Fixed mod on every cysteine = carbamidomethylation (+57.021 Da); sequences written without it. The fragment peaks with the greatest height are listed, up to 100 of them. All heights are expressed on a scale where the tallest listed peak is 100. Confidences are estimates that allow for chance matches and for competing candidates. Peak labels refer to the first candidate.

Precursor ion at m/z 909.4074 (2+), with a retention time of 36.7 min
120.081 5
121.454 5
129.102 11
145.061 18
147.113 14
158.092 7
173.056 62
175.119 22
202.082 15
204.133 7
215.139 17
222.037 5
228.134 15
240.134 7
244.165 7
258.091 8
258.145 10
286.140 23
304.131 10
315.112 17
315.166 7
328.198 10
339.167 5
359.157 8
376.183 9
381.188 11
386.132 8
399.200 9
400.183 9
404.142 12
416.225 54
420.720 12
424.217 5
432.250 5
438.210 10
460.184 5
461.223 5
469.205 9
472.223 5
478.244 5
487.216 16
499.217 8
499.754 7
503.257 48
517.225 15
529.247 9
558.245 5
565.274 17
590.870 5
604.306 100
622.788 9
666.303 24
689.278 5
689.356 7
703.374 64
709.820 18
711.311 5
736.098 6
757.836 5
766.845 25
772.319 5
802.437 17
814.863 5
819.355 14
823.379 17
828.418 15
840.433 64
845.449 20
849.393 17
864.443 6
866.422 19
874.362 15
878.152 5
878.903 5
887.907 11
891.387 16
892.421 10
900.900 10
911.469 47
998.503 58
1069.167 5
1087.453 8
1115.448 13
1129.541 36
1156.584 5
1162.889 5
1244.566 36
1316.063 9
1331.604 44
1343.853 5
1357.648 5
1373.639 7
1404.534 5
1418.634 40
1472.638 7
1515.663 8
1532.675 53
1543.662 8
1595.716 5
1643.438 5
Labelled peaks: y1 +R at 175.119 | y4 +PSG at 416.225 | y5 +S at 503.257 | y6 +T at 604.306 | y7 +V at 703.374 | y8 +H at 840.433 | y8++ at 420.720 | y9 +A at 911.469 | y10 +S at 998.503 | y10++ at 499.754 | y11 +M at 1129.541 | y11++ at 565.274 | y12 +D at 1244.566 | y12++ at 622.788 | y13 +S at 1331.604 | y13++ at 666.303 | y14 +S at 1418.634 | y14++ at 709.820 | y15 +N at 1532.675 | y15++ at 766.845 | y16++ +I at 823.379 | b1 +[+43.0058]-E at 173.056 | b2 +I at 286.140 | b3 +N at 400.183 | b4 +S at 487.216 | b6 +SD at 689.278 | b10 at 1115.448 | y1-NH3 at 158.092 | y4-NH3 at 399.200 | y15-NH3 at 1515.663 | y15-H2O++ at 757.836 | y16-NH3++ at 814.863 | b4-H2O at 469.205 | a1 at 145.061 | a2 at 258.145 | a10 at 1087.453 | precursor-NH3++ at 900.900 | NS internal at 202.082 | IN internal at 228.134 | INS internal at 315.166 | NSSD internal at 404.142
Putative IDs:
1. [+43.0058]-EINSSDMSAHVTSPSGR [99%]
Theoretical neutral mass: 1816.8010 Da
Error: -0.4 ppm
Explained intensity: 68%
Cleavages seen: 14 of 16
Protein's organism: Homo sapiens
Precursor neutral mass: 1816.800 Da
Stretches of unproven order: P14-G16

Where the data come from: Species sampled: Homo sapiens. Sample conditions: clinical group: histologically normal; time: adult; material: CD4+ T cells; extract: basic reversed-phase peptide fractionation; method: basic reversed-phase fractionation, LTQ Orbitrap Elite; fraction: 21. Peptide fragmentation: HCD.